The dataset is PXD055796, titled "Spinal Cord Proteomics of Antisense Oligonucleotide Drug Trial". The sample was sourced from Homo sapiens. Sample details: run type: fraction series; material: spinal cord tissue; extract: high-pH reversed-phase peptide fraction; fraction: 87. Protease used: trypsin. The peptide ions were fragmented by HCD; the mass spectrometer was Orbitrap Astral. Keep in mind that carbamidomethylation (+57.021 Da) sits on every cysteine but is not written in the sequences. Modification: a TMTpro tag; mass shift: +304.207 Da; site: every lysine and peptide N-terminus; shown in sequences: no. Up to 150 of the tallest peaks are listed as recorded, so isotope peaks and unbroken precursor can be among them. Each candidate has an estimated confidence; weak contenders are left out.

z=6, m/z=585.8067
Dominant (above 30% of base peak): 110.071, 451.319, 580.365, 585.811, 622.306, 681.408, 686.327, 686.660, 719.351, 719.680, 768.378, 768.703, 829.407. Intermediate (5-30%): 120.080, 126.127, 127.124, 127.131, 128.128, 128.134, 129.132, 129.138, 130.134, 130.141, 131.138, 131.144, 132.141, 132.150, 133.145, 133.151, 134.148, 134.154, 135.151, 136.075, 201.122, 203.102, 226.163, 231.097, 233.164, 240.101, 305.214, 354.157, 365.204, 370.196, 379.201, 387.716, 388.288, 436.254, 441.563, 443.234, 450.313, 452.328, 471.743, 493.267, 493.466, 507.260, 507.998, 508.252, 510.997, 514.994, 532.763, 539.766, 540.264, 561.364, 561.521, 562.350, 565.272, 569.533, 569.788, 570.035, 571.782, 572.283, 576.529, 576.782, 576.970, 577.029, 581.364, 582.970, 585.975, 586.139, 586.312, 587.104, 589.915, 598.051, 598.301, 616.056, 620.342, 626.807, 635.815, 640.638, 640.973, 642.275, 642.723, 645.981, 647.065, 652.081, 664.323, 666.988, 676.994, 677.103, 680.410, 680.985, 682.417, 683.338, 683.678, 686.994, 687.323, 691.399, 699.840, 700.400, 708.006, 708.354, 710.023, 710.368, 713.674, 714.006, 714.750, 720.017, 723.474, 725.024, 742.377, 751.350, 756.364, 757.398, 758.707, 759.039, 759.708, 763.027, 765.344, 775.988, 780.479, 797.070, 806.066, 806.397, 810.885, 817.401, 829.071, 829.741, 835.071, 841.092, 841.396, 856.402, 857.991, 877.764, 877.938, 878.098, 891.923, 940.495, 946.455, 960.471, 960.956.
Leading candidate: MPSHQGAEQQQQQHHVFISQVVTEK (near certain)
Mods: only the fixed ones
Formula: C140[13C]14H243N41[15N]4O46S
Theoretical neutral mass: 3508.8131 Da
Intensity explained: 59%
Backbone bonds with an ion: 21 of 24
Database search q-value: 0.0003
From protein: Protein transport protein Sec31A (SEC31A, O94979)
Protein positions: 412-436
Species: Homo sapiens
Precursor neutral mass: 3508.797 Da
Annotated peaks: 681.41 -> y3; 686.33 -> b15+++; 451.32 -> y1; 719.35 -> b16+++; 110.07 -> imm. H; 580.37 -> y2; 719.68 -> b16+++ 13C; 768.38 -> b17+++; 585.81 -> p^6; 686.66 -> b15+++ 13C; 443.23 -> b5++; 891.92 -> b13++; 127.13 -> reporter ion; 686.99 -> b15+++ 13C2; 471.74 -> b6++; 635.82 -> b9++; 120.08 -> imm. F; 877.76 -> b20+++; 585.98 -> p^6 13C; 571.78 -> b8++; 586.14 -> p^6 13C2; 128.13 -> reporter ion; 131.14 -> reporter ion; 757.40 -> b4; 132.14 -> reporter ion; 436.25 -> b1; 130.14 -> reporter ion; 130.13 -> reporter ion; 129.14 -> reporter ion; 806.07 -> b18+++; 135.15 -> reporter ion; 562.35 -> y2-H2O; 640.64 -> b14+++; 133.15 -> reporter ion; 128.13 -> reporter ion; 720.02 -> b16+++ 13C2; 133.15 -> reporter ion; 305.21 -> whole tag; 572.28 -> b8++ 13C; 129.13 -> reporter ion; 835.07 -> b19+++; 126.13 -> reporter ion; 127.12 -> reporter ion; 620.34 -> b3; 134.15 -> reporter ion; 806.40 -> b18+++ 13C; 582.97 -> p-NH3^6; 687.32 -> b15+++ 13C3; 878.10 -> b20+++ 13C; 586.31 -> p^6 13C3; 203.10 -> int. TE-CO; 640.97 -> b14+++ 13C; 507.26 -> b7++; 581.36 -> y2 13C; 231.10 -> int. TE; 201.12 -> int. IS; 131.14 -> reporter ion; 132.15 -> reporter ion; 134.15 -> reporter ion; 699.84 -> b10++; 626.81 -> b9-H2O++; 226.16 -> y1++; 682.42 -> y3 13C; 780.48 -> y4; 370.20 -> b4-H2O++; 379.20 -> b4++